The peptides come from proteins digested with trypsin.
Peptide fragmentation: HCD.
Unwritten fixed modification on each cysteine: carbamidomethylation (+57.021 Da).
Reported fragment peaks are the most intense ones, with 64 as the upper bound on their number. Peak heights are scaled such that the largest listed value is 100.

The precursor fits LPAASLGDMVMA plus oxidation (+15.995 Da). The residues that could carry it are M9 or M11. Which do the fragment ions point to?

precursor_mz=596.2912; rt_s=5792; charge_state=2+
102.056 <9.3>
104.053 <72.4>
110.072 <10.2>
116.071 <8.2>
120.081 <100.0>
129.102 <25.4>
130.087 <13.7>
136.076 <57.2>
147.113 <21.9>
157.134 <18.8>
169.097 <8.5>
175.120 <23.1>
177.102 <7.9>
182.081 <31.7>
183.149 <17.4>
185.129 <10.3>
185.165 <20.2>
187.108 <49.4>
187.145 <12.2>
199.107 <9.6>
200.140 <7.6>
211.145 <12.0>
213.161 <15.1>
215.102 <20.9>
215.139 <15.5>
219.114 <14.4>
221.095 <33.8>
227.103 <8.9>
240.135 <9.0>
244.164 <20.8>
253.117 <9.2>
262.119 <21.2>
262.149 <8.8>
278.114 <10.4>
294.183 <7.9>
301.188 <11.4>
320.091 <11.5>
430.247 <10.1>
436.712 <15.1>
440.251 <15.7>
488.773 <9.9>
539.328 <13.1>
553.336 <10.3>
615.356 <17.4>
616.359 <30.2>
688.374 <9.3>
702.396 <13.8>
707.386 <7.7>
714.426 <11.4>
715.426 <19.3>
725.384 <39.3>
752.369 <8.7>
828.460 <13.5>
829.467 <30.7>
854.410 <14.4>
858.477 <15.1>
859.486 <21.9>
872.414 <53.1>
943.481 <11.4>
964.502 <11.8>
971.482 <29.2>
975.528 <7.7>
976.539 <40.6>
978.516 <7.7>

The evidence from y(2) at 221.095, b(9) at 872.414 and b(10) at 971.482 fits M9 and not M11. site: M9 | peptide: LPAASLGDM[+15.9949]VMA.

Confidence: high
Peak labels:
104.053 immonium M
183.149 a(2)
211.145 b(2)
221.095 y(2)
240.135 internal PAA
320.091 internal GDM[+15.9949]
440.251 b(5)
553.336 b(6)
725.384 b(8)
854.410 b(9)-H2O
872.414 b(9)
971.482 b(10)